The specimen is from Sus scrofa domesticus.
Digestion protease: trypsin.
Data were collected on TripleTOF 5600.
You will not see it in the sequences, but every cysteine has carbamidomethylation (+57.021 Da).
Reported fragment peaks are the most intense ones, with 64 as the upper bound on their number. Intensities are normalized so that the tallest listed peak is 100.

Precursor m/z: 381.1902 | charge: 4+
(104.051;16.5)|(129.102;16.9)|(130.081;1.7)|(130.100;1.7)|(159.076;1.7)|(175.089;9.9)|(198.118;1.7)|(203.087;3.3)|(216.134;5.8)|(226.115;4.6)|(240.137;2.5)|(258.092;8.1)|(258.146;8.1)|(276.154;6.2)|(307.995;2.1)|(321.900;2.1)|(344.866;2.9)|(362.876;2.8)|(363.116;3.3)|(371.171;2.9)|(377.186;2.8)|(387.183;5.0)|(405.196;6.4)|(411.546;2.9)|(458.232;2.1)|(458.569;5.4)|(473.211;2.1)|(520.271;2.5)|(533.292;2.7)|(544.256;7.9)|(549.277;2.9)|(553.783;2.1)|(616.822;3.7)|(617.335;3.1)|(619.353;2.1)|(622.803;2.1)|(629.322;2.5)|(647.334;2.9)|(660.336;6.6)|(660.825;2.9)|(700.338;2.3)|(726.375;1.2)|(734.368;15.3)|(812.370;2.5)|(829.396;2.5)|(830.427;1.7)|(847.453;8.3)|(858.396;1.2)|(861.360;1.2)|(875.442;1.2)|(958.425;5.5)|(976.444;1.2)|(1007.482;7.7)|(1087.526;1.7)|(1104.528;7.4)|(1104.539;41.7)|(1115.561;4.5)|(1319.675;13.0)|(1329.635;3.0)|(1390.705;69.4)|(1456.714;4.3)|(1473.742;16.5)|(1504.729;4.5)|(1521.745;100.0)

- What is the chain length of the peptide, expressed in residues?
  13 residues long.

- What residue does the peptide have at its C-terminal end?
  Lysine [K].

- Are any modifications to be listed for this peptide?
  None.

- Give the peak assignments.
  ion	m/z
y2	276.154
y3	405.196
y4	533.292
y5	647.334
y6	734.368
y7	847.453
y8	1007.482
y9	1104.539
y10(2+)	616.822
y10(3+)	411.546
y11	1319.675
y11(2+)	660.336
y12	1390.705
b2	203.087
y1-H2O	129.102
y2-H2O	258.146
y3-H2O	387.183
y5-H2O	629.322
y7-NH3	830.427
y9-NH3	1087.526
y9-NH3(2+)	544.256
b8-NH3	858.396
a2	175.089
precursor	1521.745
int(AS)	159.076
int(SK)	216.134
int(PC)	258.092
M immonium	104.051

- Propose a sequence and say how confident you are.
  MASKPCISNKEEK - secure, 99%

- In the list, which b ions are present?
  b2.